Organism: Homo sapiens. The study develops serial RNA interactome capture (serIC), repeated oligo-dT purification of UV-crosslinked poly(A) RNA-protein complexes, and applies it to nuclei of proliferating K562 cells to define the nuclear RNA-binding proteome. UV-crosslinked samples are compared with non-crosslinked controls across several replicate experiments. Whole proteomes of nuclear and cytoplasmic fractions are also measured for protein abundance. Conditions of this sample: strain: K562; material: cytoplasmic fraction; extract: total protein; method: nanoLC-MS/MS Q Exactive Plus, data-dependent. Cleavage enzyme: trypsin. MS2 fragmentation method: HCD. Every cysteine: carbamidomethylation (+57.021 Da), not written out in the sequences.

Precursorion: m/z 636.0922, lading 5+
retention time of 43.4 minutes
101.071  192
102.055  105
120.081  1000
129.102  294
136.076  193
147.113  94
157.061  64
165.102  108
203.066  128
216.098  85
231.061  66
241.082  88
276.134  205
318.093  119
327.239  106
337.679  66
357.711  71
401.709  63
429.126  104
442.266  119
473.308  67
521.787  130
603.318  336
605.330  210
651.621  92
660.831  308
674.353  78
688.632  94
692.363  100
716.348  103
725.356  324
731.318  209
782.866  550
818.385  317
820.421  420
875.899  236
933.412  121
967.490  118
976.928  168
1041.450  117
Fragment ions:
* 120.08 = imm. F
* 782.87 = y14(2+)
* 820.42 = b7
* 603.32 = y11(2+)
* 725.36 = y13(2+)
* 818.39 = y15(2+)
* 660.83 = y12(2+)
* 129.10 = y1-H2O
* 875.90 = y16(2+)
* 605.33 = b5
* 276.13 = internal-QF
* 136.08 = imm. Y
* 101.07 = imm. Q
* 976.93 = y18(2+)
* 521.79 = y10(2+)
* 203.07 = internal-SD
* 933.41 = y17(2+)
* 442.27 = b4
* 318.09 = internal-SDD
* 967.49 = b8
* 1041.45 = y19(2+)
* 327.24 = b3
* 102.06 = imm. E
* 716.35 = y13-H2O(2+)
* 692.36 = b6
* 147.11 = y1
* 651.62 = y18(3+)
* 216.10 = internal-SQ
* 674.35 = b6-H2O
* 357.71 = y7(2+)
* 473.31 = y4
* 231.06 = internal-DD
* 337.68 = b6-H2O(2+)
* 401.71 = b7-H2O(2+)
Possible identities:
1. KVVDYSQFQESDDADEDYGRDSGPPTKK [99%]
Modifications: none
Monoisotopic mass: 3175.4218 Da
Error: +0.9 ppm
From protein: Nuclear ubiquitous casein and cyclin-dependent kinase substrate 1 (NUCKS1, Q9H1E3)
Protein positions: 9-36
Organism: Homo sapiens
Neutral mass: 3175.425 Da